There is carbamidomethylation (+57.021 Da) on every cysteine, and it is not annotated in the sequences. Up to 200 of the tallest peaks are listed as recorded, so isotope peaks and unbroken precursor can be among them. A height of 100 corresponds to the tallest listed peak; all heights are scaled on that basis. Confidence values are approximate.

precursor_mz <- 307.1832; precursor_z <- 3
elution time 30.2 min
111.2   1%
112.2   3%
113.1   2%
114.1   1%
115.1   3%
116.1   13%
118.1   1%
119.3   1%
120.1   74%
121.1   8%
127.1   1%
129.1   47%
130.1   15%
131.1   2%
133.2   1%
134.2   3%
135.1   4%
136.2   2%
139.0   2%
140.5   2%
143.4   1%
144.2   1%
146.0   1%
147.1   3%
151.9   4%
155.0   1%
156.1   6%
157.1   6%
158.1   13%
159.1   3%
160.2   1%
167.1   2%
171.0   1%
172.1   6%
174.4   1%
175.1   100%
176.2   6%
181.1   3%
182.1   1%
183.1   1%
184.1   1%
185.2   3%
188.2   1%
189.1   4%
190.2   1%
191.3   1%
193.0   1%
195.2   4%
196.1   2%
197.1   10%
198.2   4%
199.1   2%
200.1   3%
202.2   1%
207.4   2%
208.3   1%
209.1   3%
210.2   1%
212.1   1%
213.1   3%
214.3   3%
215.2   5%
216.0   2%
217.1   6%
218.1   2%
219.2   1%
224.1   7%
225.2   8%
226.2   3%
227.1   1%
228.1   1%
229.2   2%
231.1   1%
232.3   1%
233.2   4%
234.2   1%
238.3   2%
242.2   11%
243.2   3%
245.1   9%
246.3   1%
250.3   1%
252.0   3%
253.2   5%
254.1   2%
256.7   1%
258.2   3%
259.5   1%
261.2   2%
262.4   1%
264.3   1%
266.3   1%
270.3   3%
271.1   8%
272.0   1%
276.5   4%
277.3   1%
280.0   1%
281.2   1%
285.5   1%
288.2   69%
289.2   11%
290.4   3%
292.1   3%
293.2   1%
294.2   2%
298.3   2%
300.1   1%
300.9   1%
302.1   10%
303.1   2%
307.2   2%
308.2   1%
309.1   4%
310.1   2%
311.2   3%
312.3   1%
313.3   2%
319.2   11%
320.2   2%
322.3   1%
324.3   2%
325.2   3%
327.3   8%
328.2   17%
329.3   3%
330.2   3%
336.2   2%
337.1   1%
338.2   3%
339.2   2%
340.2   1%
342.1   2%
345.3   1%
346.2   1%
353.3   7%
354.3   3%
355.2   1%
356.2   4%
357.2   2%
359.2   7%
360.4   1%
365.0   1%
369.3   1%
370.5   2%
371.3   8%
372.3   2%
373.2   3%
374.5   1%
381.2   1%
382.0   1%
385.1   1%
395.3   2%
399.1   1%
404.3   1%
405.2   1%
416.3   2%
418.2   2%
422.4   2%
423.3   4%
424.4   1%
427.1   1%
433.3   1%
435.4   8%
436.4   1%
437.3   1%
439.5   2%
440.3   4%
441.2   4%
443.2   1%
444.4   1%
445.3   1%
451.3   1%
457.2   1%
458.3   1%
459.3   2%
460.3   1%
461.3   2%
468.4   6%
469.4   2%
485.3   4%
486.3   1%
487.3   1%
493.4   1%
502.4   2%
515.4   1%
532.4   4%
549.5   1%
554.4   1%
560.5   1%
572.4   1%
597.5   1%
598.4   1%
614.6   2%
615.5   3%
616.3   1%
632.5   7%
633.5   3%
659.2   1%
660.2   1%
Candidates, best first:
  KLENFIR (probable)
Formula: C42H70N12O11 | Calculated monoisotopic mass: 918.5287 Da | Backbone bonds with an ion: 5 of 6 | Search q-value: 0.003 | From protein: Crp/Fnr family transcriptional regulator (BK022_05920, A0A1S1P8P8) | Species: Methylorubrum extorquens | Observed mass: 918.528 Da
Labelled peaks: 120.1 (Imm-F); 158.1 (y1-NH3); 175.1 (y1); 225.2 (b2-NH3); 242.2 (b2); 271.1 (y2-NH3); 288.2 (y2); 371.3 (b3); 372.3 (b3 13C); 485.3 (b4); 486.3 (b4 13C)

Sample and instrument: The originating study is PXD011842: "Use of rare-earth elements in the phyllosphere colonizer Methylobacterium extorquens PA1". The sample comes from Methylorubrum extorquens PA1. Experimental condition: strain: PA1; material: bacterial cells. The digestion used trypsin. Which instrument and fragmentation? Orbitrap Fusion and HCD. Expect fragment mass errors of up to 0.5 m/z.